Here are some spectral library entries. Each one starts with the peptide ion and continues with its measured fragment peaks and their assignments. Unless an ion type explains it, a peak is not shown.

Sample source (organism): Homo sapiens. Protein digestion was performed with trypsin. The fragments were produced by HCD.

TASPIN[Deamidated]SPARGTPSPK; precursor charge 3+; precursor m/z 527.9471
* 129.1023,1.000 (y1-H2O)
* 130.0864,0.186 (y1-NH3)
* 145.0971,0.881 (a2)
* 147.1128,0.339 (y1)
* 155.0815,0.118 (b2-H2O)
* 157.0972,0.246 (y3-H2O 2+)
* 173.0921,0.659 (b2)
* 226.1547,0.205 (y2-H2O)
* 244.1655,0.528 (y2)
* 260.1248,0.082 (b3)
* 313.1868,0.081 (y3-H2O)
* 441.5735,0.125 (y13 3+)
* 499.2746,0.193 (y10 2+)
* 556.7883,0.248 (y11 2+)
* 613.3309,0.295 (y12 2+)
* 661.8571,0.217 (y13 2+)
* 705.3737,0.121 (y14 2+)
* 910.5120,0.076 (y9)
* 1112.5657,0.103 (y11)
Reliability: secure

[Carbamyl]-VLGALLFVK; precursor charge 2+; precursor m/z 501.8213
* 120.0813,0.237 (immonium F)
* 129.1027,0.102 (y1-H2O)
* 130.0866,0.095 (y1-NH3)
* 143.0819,0.665 (b1)
* 147.1131,0.184 (y1)
* 171.1141,0.047 (internal LG)
* 199.1810,0.053 (internal LL-CO)
* 227.1752,0.060 (internal LL)
* 233.1648,0.072 (internal LF-CO)
* 242.1507,0.261 (internal LGA)
* 246.1812,0.134 (y2)
* 256.1660,0.174 (b2)
* 261.1613,0.091 (internal LF)
* 298.2137,0.049 (internal ALL)
* 313.1886,0.179 (b3)
* 355.2351,0.253 (internal LGAL)
* 374.2444,0.062 (y7 2+)
* 384.2252,0.108 (b4)
* 393.2505,0.313 (y3)
* 497.3112,0.038 (b5)
* 506.3340,0.189 (y4)
* 619.4181,0.173 (y5)
* 690.4565,0.139 (y6)
* 747.4780,1.000 (y7)
* 860.5622,0.561 (y8)
Reliability: secure